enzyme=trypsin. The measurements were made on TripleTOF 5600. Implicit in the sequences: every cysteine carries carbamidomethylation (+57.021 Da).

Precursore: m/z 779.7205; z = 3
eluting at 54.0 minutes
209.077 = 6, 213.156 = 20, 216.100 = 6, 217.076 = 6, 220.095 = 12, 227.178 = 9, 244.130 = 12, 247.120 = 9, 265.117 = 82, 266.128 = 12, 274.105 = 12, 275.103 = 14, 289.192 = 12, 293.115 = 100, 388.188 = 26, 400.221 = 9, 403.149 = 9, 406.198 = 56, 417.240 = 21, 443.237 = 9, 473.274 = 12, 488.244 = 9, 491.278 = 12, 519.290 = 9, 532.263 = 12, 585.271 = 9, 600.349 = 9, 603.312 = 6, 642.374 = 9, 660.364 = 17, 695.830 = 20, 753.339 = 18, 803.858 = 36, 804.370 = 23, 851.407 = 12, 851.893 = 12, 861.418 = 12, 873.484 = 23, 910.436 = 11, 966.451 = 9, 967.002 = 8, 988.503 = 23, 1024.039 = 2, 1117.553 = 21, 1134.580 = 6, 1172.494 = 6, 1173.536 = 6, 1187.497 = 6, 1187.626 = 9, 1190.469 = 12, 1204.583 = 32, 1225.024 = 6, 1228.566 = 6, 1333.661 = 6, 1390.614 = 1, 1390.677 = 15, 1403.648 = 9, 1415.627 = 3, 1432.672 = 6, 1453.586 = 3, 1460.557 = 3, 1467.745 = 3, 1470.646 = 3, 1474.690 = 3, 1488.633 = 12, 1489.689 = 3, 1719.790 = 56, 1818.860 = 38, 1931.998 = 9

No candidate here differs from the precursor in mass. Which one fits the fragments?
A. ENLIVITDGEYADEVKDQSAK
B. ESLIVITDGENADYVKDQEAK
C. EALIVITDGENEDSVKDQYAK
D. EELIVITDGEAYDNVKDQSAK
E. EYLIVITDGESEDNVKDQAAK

E
Matched b and y ions per candidate: 0 for A, 0 for B, 0 for C, 1 for D and 16 for E.

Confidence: 0.99
Explained peaks: 227.18 internal LI; 244.13 internal KD; 265.12 a2; 274.11 internal TDG; 275.10 b2-18; 289.19 y3; 293.12 b2; 388.19 b3-18; 400.22 y4-17; 403.15 internal TDGE; 406.20 b3; 417.24 y4; 519.29 b4; 532.26 y5; 600.35 b5-18; 660.36 y6; 695.83 y13(2+); 753.34 y14(2+); 803.86 y15(2+); 851.41 y16-18(2+); 851.89 y16-17(2+); 873.48 y8; 988.50 y9; 1117.55 y10; 1204.58 y11; 1488.63 y14-17; 1719.79 y16; 1818.86 y17